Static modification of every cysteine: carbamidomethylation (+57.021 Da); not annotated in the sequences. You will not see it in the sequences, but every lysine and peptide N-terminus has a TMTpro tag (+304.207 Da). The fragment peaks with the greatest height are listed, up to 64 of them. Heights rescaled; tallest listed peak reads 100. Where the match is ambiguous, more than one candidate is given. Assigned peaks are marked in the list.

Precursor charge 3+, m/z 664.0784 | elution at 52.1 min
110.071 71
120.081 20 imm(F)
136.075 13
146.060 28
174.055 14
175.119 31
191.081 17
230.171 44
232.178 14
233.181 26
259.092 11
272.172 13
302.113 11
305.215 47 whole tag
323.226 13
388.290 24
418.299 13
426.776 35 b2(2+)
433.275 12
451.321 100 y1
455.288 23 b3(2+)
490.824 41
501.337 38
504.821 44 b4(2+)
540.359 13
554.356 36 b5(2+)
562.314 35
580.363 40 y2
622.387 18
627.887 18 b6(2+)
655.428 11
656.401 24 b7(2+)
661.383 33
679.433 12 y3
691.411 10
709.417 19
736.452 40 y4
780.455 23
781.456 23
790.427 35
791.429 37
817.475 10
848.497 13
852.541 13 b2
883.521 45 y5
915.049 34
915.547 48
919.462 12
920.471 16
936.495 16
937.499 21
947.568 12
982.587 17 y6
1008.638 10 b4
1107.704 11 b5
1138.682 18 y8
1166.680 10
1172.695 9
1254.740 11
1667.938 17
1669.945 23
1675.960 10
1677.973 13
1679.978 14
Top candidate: KDGVVFGVEK (99%)
Chemical formula: C73[13C]21H155N15[15N]6O24
Calculated mass: 1989.2080 Da
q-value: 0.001
Protein's organism: Homo sapiens

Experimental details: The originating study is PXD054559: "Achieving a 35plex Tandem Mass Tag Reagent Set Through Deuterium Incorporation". The sample originates from Homo sapiens. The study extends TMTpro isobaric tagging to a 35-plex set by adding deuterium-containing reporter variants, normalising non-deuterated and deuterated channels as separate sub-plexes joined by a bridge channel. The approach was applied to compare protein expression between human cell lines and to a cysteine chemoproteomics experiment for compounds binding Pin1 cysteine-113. Conditions of this sample: material: cells. The proteins had been digested by trypsin. Spectra were acquired by HCD fragmentation.